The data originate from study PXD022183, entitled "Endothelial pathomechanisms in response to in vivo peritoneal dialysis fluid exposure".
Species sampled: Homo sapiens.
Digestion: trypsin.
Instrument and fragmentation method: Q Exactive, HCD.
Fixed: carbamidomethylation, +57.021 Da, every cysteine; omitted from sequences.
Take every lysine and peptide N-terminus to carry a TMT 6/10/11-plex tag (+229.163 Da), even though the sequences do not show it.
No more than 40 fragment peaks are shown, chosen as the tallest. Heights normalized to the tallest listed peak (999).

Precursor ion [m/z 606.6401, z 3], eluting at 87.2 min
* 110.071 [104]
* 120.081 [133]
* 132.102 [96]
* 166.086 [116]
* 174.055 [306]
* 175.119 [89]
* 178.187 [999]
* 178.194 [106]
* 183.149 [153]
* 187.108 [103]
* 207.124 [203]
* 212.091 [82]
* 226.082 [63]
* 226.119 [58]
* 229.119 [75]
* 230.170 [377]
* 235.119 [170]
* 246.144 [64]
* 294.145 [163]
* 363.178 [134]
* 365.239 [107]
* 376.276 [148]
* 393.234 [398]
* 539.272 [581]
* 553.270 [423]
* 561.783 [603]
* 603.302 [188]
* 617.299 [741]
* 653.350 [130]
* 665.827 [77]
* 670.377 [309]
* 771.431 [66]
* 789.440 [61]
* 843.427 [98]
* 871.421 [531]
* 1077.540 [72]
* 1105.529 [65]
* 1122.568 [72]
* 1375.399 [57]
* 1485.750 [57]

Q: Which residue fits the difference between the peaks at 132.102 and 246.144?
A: Peak-to-peak difference 114.042; matches asparagine (N), residue mass 114.043.

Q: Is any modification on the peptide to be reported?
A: Yes. Modification entry: dioxidation on W4.

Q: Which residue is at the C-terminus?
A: Leucine or isoleucine (L/I)

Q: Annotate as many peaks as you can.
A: 110.071 [imm. H] | 132.102 [y1] | 229.119 [y2-NH3] | 230.170 [whole tag] | 246.144 [y2] | 363.178 [internal PHQ] | 365.239 [a1] | 393.234 [b1] | 553.270 [b6²⁺] | 617.299 [b7²⁺] | 653.350 [b3] | 665.827 [b8²⁺] | 843.427 [a4] | 871.421 [b4] | 1077.540 [a6] | 1105.529 [b6]

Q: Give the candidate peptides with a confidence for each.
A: YPYW(diox)PHQPIENL
Match confidence: 0.90

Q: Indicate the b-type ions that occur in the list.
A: b1, b3, b4, b6, b7 and b8.

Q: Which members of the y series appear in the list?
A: y1 and y2.